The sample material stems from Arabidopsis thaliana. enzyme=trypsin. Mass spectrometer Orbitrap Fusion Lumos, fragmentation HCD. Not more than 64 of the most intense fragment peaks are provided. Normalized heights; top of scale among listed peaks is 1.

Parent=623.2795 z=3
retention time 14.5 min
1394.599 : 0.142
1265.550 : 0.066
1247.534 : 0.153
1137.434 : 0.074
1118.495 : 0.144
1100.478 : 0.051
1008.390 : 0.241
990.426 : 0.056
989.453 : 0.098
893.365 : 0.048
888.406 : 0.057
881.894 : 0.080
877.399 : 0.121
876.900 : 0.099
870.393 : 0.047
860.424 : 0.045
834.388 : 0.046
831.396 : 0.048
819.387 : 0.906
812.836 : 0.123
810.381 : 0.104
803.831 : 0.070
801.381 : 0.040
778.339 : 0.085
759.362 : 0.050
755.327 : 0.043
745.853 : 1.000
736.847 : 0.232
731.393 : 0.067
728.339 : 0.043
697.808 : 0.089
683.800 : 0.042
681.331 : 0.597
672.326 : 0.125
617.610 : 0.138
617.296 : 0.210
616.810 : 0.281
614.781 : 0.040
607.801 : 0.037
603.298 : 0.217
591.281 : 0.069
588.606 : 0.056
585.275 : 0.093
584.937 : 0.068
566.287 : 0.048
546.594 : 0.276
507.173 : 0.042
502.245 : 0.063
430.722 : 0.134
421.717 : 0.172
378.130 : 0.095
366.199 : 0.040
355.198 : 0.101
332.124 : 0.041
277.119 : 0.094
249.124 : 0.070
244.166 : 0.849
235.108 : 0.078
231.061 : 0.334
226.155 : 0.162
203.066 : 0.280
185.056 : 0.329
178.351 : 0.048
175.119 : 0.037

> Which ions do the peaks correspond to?
  745.853 y12++
  819.387 y13++
  244.166 y2+
  681.331 y11++
  231.061 b2+
  616.810 y10++
  203.066 a2+
  546.594 y13+++
  1008.390 b8+
  736.847 y12-H2O++
  603.298 y5+
  421.717 y7-H2O++
  226.155 y2-H2O+
  430.722 y7++
  672.326 y11-H2O++
  812.836 b13++
  877.399 y14++ iso1
  810.381 y13-H2O++
  355.198 y3-H2O+
  876.900 y14++
  378.130 b3+
  277.119 internal FE
  585.275 y14+++ iso1
  1137.434 b9+
  249.124 internal FE-CO
  803.831 b13-H2O++
  584.937 y14+++
  731.393 y6+
  893.365 b7+
  566.287 y9++
  507.173 b4+
  366.199 y6++
  607.801 y10-H2O++

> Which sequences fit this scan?
DDFEETRDEKTEEPK 99%